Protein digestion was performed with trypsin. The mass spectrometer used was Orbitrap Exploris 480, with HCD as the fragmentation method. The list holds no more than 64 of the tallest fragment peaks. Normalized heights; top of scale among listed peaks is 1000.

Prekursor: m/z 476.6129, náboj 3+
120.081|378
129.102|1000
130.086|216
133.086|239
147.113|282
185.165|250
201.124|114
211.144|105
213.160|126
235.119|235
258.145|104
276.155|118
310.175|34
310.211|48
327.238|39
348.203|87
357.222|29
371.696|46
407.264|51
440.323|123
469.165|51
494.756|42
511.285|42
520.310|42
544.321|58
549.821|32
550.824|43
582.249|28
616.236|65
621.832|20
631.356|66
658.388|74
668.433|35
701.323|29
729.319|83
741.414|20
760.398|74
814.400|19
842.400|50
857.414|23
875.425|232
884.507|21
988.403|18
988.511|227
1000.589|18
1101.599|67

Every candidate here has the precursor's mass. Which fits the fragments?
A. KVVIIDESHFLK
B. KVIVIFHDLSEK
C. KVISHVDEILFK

A, peptide KVVIIDESHFLK. Matches among the b and y ions: 14 for A, 6 for B and 3 for C.

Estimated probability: 0.99
Fragment assignments: 129.102 is y1-H2O; 120.081 is immonium F; 147.113 is y1; 185.165 is int VI-CO; 875.425 is y7; 988.511 is y8; 130.086 is y1-NH3; 213.160 is int VI; 440.323 is b4; 211.144 is b2-NH3; 760.398 is y6; 1101.599 is y9; 631.356 is y5; 544.321 is y4; 469.165 is int DESH; 407.264 is y3; 310.211 is b3-NH3; 371.696 is y6-H2O^2+; 511.285 is b9^2+; 494.756 is y8^2+; 327.238 is b3; 668.433 is b6; 857.414 is y7-H2O; 884.507 is b8